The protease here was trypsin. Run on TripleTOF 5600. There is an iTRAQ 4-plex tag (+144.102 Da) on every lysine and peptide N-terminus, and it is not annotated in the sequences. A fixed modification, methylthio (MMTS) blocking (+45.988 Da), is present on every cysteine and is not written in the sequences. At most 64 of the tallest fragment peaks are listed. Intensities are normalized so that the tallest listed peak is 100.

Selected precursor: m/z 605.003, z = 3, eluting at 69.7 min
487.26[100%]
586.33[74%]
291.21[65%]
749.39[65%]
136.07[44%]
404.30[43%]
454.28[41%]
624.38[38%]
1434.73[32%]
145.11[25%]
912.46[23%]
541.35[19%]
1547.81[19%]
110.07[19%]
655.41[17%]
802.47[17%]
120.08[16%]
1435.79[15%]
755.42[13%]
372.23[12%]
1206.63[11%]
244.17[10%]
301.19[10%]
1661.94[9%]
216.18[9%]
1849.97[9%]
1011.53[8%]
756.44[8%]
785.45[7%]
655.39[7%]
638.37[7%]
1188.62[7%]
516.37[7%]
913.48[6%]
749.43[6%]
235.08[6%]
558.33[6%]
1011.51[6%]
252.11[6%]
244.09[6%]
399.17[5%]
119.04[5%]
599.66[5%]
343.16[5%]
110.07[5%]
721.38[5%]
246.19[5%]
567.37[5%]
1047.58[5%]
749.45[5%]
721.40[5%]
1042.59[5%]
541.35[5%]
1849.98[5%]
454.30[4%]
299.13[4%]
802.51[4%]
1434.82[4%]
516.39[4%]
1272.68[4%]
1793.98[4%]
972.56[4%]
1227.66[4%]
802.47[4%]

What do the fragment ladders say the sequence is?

In neutral form, the 3+ precursor at m/z 605.003 has a mass of 1811.987 Da.

y fragments, read from the C-terminus, starting with one water and one proton (19.018):
y1 291.21: +272.19 = K(+144.10)
y2 404.30: +113.09 = L/I
y3 541.35: +137.05 = H
y4 655.41: +114.06 = N
y5 802.47: +147.06 = F
y? 1227.66: +425.19 = unidentified residues
MH+ exceeds the last y ion by 585.33, corresponding to unidentified residues

b ions in order from the N-terminus, measured from a proton (1.007):
b1 244.17: +243.16 = V with the terminal +144.10
b2 372.23: +128.06 = Q
b3 487.26: +115.03 = D
b4 586.33: +99.07 = V
b5 749.39: +163.06 = Y
b6 912.46: +163.07 = Y
b7 1011.53: +99.07 = V

The sequence assigned to this spectrum is VQDVYYVFNHLK, and its computed mass is 1811.981 Da. Note that the steps do not separate L from I.

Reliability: very high
Labelled peaks: 110.07 (imm H), 216.18 (a1), 244.17 (b1), 252.11 (int. NH), 291.21 (y1), 343.16 (int. QDV), 372.23 (b2), 399.17 (int. FNH), 404.30 (y2), 487.26 (b3), 541.35 (y3), 558.33 (a4), 586.33 (b4), 638.37 (y4-NH3), 655.41 (y4), 721.38 (y10++), 749.39 (b5), 785.45 (y5-NH3), 802.47 (y5), 912.46 (b6), 1011.53 (b7), 1047.58 (y7-NH3), 1227.66 (y8)